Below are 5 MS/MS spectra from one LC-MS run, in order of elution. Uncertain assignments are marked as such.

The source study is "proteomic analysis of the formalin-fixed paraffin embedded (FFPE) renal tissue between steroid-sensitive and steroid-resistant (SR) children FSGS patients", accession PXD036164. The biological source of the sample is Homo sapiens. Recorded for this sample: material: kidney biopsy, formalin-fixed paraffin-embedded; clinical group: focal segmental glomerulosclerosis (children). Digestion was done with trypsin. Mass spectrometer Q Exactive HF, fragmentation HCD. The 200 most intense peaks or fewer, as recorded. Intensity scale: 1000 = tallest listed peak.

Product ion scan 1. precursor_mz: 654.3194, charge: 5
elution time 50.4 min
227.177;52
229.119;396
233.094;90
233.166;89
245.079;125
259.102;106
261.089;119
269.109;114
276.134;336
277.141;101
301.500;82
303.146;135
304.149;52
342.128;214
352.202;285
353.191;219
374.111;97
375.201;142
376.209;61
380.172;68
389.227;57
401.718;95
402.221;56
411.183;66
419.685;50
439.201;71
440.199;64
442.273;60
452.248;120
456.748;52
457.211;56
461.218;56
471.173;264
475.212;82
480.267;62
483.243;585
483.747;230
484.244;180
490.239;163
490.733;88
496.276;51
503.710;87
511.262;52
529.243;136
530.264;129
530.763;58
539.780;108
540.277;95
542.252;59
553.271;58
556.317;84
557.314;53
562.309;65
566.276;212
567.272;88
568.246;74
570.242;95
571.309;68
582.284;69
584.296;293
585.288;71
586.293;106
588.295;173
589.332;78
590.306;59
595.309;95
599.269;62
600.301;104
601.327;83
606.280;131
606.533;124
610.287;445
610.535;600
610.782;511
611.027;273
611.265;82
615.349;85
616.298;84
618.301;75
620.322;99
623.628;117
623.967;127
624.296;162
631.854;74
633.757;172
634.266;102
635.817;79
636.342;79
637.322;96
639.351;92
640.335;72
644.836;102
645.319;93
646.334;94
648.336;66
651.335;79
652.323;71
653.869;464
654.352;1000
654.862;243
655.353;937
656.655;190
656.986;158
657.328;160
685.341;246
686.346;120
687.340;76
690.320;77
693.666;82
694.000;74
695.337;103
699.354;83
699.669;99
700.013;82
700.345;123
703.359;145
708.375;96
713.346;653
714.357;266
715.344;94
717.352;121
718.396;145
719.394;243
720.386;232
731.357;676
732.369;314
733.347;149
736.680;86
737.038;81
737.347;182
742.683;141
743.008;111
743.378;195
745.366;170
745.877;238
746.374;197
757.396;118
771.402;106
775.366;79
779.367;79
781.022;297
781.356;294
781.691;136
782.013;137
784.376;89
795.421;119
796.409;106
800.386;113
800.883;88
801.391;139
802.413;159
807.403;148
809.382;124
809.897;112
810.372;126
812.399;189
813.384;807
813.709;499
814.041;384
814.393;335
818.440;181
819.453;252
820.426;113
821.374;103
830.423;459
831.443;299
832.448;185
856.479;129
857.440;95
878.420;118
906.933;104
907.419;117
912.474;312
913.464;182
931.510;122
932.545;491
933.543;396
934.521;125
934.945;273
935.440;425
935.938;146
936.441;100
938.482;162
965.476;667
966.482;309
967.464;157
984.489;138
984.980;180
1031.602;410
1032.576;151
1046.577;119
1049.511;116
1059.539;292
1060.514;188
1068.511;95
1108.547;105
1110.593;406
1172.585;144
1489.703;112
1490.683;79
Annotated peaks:
303.146  y2 +FH
529.243  y4 +PE
685.341  y5 +R
229.119  y5(3+)
813.384  y6 +Q
912.474  y7 +V
1059.539  y8 +F
530.264  y8(2+)
651.335  y10(2+) +EL
1489.703  y12 +GM
745.366  y12(2+)
809.382  y13(2+) +Q
934.945  y16(2+) +GGH
623.628  y16(3+)
984.489  y17(2+) +V
656.655  y17(3+)
699.669  y18(3+) +E
742.683  y19(3+) +E
781.022  y20(3+) +D
352.202  b3 +TIH
483.243  b4 +M
584.296  b5 +T
731.357  b6 +F
830.423  b7 +V
700.345  b12(2+)
800.386  y13-18(2+)
566.276  b5-18
713.346  b6-18
812.399  b7-18
703.359  a6
342.128  internal PDE
375.201  internal FVQ
471.173  internal PDEE
511.262  internal QRPE
570.242  internal PDEEV
304.149  y2 M+1
484.244  b4 M+1
530.763  y8(2+) M+1
623.967  y16(3+) M+1
624.296  y16(3+) M+2
656.986  y17(3+) M+1
686.346  y5 M+1
781.356  y20(3+) M+1
781.691  y20(3+) M+2
800.883  y13-18(2+) M+1
801.391  y13-18(2+) M+2
814.393  y6 M+1
935.440  y16(2+) M+1
935.938  y16(2+) M+2
936.441  y16(2+) M+3
Suggested sequence: TIHMTFVPDEEVGGHQGMELFVQRPEFH 0.99
Order not fixed by the main ion series: T1-H3, G13-H15, G17-M18, E19-L20, P25-E26, F27-H28

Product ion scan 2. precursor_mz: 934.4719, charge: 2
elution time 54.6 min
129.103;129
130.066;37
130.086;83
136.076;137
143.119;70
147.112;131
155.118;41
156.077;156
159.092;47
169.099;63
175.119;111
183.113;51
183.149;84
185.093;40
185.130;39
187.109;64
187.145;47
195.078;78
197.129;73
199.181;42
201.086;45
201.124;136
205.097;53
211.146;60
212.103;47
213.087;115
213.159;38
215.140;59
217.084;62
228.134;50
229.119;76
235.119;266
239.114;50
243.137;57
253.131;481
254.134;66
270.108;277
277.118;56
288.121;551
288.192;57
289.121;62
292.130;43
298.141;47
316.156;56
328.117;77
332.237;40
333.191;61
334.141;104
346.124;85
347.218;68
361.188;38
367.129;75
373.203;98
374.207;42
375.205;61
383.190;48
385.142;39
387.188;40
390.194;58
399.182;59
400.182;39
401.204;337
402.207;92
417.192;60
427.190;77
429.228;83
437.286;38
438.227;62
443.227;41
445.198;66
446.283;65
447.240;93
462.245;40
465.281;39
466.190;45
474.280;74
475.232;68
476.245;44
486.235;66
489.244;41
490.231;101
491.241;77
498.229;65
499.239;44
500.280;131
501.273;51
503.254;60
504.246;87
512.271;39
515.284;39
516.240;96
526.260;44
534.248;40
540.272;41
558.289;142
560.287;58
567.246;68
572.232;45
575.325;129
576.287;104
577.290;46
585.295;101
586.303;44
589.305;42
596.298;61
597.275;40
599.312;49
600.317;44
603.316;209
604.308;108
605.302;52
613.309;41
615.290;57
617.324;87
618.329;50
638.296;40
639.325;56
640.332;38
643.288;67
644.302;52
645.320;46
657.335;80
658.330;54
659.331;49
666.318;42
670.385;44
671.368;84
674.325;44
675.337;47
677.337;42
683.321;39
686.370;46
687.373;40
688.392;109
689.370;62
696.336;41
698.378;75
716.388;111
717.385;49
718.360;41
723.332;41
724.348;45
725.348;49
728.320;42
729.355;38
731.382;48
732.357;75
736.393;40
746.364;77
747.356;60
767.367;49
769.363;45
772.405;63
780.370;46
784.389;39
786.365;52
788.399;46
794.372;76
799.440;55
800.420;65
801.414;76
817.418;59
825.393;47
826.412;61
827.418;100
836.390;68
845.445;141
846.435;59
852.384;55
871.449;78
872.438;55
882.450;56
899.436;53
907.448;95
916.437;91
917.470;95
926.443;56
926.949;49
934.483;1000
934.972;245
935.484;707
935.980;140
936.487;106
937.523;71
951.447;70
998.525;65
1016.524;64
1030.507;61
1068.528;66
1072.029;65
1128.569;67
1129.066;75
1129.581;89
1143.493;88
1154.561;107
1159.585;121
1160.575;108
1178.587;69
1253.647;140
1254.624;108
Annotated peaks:
147.112  y1 +K
825.393  y6
1154.561  y9 +DTL
1253.647  y10 +V
229.119  b2 +EV
316.156  b3 +S
445.198  b4 +E
516.240  b5 +A
615.290  b6 +V
129.103  y1-18
130.086  y1-17
298.141  b3-18
427.190  b4-18
498.229  b5-18
201.124  a2
136.076  imm(Y)
Suggested sequence: EVSEAVVDTLESE(+57.02)YLK 0.15; EVSEAVVDTLE(+57.02)SEYLK 0.10; EVSEAVVD(+57.02)TLESEYLK 0.10
Localization is not certain.

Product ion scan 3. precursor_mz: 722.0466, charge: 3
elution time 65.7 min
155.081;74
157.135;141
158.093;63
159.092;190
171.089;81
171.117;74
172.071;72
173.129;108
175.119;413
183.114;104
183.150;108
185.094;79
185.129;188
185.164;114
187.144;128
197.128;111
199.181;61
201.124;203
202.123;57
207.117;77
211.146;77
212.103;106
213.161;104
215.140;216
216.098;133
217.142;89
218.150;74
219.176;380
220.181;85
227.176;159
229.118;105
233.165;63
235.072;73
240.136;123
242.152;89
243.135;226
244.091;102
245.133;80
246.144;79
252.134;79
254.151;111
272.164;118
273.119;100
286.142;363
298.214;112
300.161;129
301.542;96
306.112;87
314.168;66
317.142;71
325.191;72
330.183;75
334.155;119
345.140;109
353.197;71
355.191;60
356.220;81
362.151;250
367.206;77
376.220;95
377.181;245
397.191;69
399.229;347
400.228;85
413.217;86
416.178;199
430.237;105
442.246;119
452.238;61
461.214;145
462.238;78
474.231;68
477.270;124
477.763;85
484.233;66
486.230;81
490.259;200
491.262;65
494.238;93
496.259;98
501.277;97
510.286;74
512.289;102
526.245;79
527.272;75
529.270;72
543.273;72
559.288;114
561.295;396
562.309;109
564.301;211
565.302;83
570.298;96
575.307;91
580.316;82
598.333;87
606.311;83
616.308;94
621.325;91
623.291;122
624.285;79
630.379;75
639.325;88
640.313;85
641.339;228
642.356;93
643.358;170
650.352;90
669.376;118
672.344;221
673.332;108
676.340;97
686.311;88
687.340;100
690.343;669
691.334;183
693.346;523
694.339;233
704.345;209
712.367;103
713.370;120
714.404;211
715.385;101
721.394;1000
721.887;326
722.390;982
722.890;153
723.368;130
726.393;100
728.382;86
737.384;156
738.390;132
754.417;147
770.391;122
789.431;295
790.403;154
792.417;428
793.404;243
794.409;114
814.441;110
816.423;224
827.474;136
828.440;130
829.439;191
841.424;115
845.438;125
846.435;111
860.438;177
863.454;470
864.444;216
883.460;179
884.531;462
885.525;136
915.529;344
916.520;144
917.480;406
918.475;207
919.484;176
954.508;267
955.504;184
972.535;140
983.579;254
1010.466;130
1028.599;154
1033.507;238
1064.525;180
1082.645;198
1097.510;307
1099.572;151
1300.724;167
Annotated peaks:
218.150  y2 +AK
376.220  y4 +GT
477.270  y5 +T
564.301  y6 +S
693.346  y7 +E
792.417  y8 +V
863.454  y9 +A
1010.466  y10 +M(+15.99)
1097.510  y11 +S
286.142  b2 +K(+27.99)E
399.229  b3 +L
641.339  b5 +LE
883.460  b7 +LE
442.246  b7(2+)
954.508  b8 +A
477.763  b8(2+)
201.124  y2-17
845.438  y9-18
254.151  internal ALS-18
272.164  internal ALS
306.112  internal SM(+15.99)A
356.220  internal ELL
400.228  b3 M+1
565.302  y6 M+1
846.435  y9-18 M+1
955.504  b8 M+1
Suggested sequence: K(+27.99)ELLELEALSM(+15.99)AVESTGTAK 0.90
Order not fixed by the main ion series: K1-E2, L4-E5, L6-E7, G17-T18, A19-K20

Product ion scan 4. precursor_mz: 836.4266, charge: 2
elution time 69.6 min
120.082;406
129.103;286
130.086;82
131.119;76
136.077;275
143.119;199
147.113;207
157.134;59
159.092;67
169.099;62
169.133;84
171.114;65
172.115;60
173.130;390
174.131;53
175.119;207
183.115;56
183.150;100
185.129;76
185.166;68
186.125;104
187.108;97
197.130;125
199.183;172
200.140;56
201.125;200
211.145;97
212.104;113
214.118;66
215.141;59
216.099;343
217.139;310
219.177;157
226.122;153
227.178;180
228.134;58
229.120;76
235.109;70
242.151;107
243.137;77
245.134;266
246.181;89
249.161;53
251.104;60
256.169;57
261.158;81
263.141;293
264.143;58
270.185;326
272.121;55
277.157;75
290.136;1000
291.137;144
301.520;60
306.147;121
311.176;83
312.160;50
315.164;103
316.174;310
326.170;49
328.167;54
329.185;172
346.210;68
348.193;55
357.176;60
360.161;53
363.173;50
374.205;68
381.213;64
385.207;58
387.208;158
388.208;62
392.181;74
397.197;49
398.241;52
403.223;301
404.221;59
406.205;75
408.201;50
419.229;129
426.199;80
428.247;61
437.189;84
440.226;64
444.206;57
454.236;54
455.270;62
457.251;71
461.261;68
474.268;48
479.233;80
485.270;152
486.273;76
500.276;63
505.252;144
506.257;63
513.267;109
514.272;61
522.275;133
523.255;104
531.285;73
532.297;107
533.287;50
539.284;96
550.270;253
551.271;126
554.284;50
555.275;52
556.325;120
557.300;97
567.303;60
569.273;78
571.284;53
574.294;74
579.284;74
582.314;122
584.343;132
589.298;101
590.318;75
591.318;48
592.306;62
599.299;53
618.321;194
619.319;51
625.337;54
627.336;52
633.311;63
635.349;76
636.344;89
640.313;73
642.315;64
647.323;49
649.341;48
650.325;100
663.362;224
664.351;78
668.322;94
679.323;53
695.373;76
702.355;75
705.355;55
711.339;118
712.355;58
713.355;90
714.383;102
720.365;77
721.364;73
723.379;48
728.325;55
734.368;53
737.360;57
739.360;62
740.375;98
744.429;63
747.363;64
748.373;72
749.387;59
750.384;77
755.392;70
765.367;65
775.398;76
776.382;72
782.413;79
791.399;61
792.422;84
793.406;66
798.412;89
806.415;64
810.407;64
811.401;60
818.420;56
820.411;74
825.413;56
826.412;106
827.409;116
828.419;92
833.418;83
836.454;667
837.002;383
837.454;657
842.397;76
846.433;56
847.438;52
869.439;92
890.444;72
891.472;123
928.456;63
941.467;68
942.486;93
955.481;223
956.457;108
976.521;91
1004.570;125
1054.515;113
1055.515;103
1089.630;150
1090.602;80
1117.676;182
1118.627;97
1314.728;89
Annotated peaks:
290.136  y2 +K(+27.99)D
403.223  y3 +L
531.285  y4 +Q
618.321  y5 +S
846.433  y7 +EV
505.252  y8(2+) +Y
245.134  b2 +ML
316.174  b3 +A
387.208  b4 +A
550.270  b5 +Y
663.362  b6 +L
826.412  b7 +Y
955.481  b8 +E
272.121  y2-18
385.207  y3-18
513.267  y4-18
705.355  y12-18(2+)
217.139  a2
827.409  p-18(2+)
256.169  internal LAA
306.147  internal AAY
311.176  internal SQL-18
329.185  internal SQL
348.193  internal AYL
398.241  internal QLK(+27.99)
136.077  imm(Y)
291.137  y2 M+1
388.208  b4 M+1
514.272  y4-18 M+1
551.271  b5 M+1
619.319  y5 M+1
847.438  y7 M+1
Suggested sequence: MLAAYLYEVSQLK(+27.99)D 0.90
Order not fixed by the main ion series: M1-L2, K13-D14

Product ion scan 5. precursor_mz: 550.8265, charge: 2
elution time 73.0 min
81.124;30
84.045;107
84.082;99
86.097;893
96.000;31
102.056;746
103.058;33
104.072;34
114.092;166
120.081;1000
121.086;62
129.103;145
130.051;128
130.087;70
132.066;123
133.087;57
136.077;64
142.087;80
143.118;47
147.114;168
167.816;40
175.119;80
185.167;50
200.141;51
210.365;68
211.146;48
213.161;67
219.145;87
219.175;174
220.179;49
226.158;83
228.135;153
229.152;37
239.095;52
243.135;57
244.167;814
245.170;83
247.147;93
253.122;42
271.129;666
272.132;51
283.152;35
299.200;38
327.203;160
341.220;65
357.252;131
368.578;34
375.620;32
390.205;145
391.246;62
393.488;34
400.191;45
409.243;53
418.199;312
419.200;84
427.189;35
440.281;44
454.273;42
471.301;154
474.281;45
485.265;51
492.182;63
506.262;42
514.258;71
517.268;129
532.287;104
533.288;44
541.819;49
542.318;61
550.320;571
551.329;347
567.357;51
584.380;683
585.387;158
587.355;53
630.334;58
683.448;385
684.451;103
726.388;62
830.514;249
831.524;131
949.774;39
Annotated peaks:
147.114  y1 +K
244.167  y2 +P
357.252  y3 +L
584.380  y5 +LN
683.448  y6 +V
830.514  y7 +F
142.087  b1 +(+27.99)-I
271.129  b2 +E
418.199  b3 +F
517.268  b4 +V
129.103  y1-18
130.087  y1-17
226.158  y2-18
454.273  y4-17
567.357  y5-17
253.122  b2-18
400.191  b3-18
726.388  b6-18
114.092  a1
243.135  a2
390.205  a3
541.819  p-18(2+)
185.167  internal VL-28
200.141  internal LN-28
211.146  internal LP
213.161  internal VL
228.135  internal LN
247.147  internal FV
327.203  internal VLN
341.220  internal LNL
84.045  imm(E-18)
84.082  imm(K-17)
86.097  imm(L/I)
102.056  imm(E)
120.081  imm(F)
103.058  imm(E) M+1
121.086  imm(F) M+1
245.170  y2 M+1
272.132  b2 M+1
419.200  b3 M+1
542.318  p-18(2+) M+1
585.387  y5 M+1
684.451  y6 M+1
831.524  y7 M+1
Suggested sequence: (+27.99)-IEFVLNLPK 0.85
Order not fixed by the main ion series: L5-N6